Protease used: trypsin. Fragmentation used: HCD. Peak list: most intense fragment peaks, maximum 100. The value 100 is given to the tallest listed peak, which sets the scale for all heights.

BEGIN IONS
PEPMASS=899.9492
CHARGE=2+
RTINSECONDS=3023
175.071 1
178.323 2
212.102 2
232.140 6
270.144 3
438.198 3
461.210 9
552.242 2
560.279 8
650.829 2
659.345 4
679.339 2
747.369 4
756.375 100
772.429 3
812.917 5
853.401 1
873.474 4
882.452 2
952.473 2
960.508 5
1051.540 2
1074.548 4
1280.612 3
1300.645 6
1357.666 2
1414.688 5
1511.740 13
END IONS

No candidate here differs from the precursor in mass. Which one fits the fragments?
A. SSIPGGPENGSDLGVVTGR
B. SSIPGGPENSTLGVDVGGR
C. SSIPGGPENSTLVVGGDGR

C - SSIPGGPENSTLVVGGDGR. The number of matched b and y ions is 12 for A, 15 for B and 17 for C.

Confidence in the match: confident
What each peak is: 232.140 -> y2, 461.210 -> y5, 560.279 -> y6, 659.345 -> y7, 772.429 -> y8, 873.474 -> y9, 960.508 -> y10, 1074.548 -> y11, 1300.645 -> y13, 650.829 -> y13++, 1357.666 -> y14, 679.339 -> y14++, 1414.688 -> y15, 1511.740 -> y16, 756.375 -> y16++, 812.917 -> y17++, 175.071 -> b2, 747.369 -> y16-H2O++, 270.144 -> b3-H2O, 212.102 -> internal-PGG, 438.198 -> internal-PGGPE, 552.242 -> internal-PGGPEN